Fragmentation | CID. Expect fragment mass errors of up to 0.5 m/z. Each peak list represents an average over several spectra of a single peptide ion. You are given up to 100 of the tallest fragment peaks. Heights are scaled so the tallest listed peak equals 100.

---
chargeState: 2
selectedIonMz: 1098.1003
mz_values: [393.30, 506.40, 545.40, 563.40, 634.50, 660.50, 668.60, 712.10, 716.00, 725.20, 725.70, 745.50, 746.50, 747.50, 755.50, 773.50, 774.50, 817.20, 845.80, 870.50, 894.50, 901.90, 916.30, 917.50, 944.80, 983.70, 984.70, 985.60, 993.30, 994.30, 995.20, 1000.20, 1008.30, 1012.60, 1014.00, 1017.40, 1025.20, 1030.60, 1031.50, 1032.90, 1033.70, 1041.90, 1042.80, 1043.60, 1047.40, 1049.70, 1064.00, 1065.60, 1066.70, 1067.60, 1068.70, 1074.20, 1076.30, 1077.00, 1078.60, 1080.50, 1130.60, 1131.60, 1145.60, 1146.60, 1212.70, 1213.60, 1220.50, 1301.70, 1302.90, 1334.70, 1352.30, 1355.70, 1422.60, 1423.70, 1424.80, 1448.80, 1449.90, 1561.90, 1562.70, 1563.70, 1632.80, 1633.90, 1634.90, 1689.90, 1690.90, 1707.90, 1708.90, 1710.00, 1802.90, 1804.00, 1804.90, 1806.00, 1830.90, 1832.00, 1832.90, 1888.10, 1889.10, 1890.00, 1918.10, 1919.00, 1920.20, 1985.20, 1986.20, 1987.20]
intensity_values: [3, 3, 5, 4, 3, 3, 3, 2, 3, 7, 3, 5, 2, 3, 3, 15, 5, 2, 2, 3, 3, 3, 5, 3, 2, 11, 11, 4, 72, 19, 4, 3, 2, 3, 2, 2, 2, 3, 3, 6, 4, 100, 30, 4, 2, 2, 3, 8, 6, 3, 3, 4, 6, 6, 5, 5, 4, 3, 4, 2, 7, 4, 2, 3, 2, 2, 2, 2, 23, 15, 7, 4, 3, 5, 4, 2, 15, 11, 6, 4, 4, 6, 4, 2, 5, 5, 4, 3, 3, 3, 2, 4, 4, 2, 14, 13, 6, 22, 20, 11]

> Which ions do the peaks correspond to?
393.30 y3, 506.40 y4, 545.40 b6-H2O, 563.40 b6, 634.50 y5, 660.50 b7, 745.50 a8, 747.50 y6, 755.50 b8-H2O, 773.50 b8, 774.50 b8 iso1, 870.50 b9, 894.50 y7, 983.70 b10, 993.30 y18^2, 1041.90 y19^2, 1065.60 y9, 1066.70 y9 iso1, 1212.70 y10, 1213.60 y10 iso1, 1301.70 b13, 1422.60 y12, 1423.70 y12 iso1, 1448.80 b14, 1449.90 b14 iso1, 1561.90 b15, 1632.80 y14, 1633.90 y14 iso1, 1689.90 b16, 1690.90 b16 iso1, 1888.10 y17, 1889.10 y17 iso1, 1918.10 b18, 1919.00 b18 iso1, 1985.20 y18, 1986.20 y18 iso1

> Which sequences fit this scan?
LPPGPTPLPIFGNFLQIDMK [near certain]

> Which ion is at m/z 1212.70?
Assignment for m/z 1212.70: y10, i.e. the last 10 residues (FGNFLQIDMK), charge 1+.

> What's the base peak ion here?
The signal at m/z 1041.90 is annotated y19^2: the last 19 residues (PPGPTPLPIFGNFLQIDMK), charge 2+.

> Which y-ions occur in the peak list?
y3, y4, y5, y6, y7, y9, y10, y12, y14, y17, y18 and y19.